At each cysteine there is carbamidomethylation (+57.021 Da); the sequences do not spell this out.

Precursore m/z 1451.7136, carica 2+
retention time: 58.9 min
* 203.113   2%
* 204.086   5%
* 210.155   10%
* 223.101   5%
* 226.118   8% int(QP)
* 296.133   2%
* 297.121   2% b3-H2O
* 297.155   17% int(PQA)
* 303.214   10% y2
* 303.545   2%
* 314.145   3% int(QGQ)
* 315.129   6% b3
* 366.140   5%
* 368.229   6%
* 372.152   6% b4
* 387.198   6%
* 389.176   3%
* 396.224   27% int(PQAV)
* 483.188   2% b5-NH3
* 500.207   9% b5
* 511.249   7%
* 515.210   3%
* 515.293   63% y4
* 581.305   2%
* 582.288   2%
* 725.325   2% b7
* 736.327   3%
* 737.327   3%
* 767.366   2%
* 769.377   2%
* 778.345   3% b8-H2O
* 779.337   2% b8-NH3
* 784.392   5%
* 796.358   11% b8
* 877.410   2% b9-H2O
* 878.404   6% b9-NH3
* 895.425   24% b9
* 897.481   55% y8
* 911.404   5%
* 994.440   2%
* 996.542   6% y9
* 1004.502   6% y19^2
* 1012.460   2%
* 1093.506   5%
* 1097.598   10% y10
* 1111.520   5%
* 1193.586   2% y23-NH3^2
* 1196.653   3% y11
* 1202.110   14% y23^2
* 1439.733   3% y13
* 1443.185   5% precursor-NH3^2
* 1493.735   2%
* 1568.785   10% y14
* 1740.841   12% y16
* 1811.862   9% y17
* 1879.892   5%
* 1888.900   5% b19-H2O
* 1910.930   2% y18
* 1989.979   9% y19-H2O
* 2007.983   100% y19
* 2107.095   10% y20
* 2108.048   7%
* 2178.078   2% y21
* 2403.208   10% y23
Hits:
  DAQGQPQAVPVAGDENEVTVPGLDPDRK (99%)
Mods: none; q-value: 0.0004; Protein's organism: Homo sapiens; Order taken from the database: D1-Q3, P6-Q7, G13-D14, N16-E17, P21-D24, P25-D26, R27-K28

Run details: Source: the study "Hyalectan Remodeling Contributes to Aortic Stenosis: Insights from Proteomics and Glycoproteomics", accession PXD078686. Origin (species): Homo sapiens. Conditions of this sample: material: aortic valve leaflet; extract: 4 M guanidine hydrochloride extract (core matrisome), deglycosylated. Proteolysis: trypsin. Note that the data were acquired on Q Exactive HF with HCD fragmentation.